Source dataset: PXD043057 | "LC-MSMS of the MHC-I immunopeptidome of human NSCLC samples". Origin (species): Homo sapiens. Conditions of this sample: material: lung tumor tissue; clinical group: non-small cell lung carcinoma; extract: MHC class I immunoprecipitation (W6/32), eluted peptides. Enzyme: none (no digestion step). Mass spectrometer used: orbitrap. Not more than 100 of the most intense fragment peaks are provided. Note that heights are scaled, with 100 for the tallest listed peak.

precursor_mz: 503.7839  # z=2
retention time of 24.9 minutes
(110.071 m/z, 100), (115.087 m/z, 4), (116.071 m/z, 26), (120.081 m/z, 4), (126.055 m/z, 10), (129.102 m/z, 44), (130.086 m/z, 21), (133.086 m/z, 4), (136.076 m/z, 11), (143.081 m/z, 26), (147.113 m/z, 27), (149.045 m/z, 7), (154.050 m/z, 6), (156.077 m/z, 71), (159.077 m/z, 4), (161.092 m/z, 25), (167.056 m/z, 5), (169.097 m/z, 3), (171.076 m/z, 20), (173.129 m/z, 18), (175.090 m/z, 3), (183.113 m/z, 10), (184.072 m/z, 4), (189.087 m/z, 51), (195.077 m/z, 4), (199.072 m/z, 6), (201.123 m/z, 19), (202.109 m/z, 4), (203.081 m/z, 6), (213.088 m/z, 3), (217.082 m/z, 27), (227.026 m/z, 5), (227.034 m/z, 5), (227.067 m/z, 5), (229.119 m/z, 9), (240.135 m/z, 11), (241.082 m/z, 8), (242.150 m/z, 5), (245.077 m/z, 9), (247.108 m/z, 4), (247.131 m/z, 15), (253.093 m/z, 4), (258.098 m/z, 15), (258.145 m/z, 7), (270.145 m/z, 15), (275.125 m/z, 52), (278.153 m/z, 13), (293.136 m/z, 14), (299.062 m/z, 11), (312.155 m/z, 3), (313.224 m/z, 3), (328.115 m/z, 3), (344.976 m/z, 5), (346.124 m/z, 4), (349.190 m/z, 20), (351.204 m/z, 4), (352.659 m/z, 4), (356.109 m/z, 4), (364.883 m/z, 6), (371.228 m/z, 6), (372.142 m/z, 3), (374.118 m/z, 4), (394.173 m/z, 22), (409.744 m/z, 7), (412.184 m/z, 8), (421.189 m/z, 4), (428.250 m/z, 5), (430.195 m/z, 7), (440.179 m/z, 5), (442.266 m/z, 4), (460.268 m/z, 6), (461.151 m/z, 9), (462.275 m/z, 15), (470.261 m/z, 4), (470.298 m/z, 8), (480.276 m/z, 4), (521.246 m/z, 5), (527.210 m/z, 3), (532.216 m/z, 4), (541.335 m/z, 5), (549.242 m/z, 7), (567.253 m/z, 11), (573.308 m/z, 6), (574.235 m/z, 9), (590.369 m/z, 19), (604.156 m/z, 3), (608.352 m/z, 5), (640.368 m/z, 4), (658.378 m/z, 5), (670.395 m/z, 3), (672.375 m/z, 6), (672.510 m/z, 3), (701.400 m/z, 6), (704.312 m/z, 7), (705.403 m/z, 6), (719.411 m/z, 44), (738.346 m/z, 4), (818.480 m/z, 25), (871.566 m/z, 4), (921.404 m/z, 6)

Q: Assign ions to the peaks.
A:
ion	m/z
y1	147.113
y2	278.153
y3	349.190
y4	462.275
y5	590.369
y6	719.411
y7	818.480
y7++	409.744
y8++	460.268
b2	189.087
b6	658.378
y1-H2O	129.102
y1-NH3	130.086
y6-H2O	701.400
y6-H2O++	351.204
b2-H2O	171.076
b3-H2O	270.145
b6-H2O	640.368
a2	161.092
int KIA	313.224
int EKI	371.228
int EKIA	442.266
int VEKI	470.298

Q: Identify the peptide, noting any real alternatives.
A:
* STVEKIAMK (confidence 99%)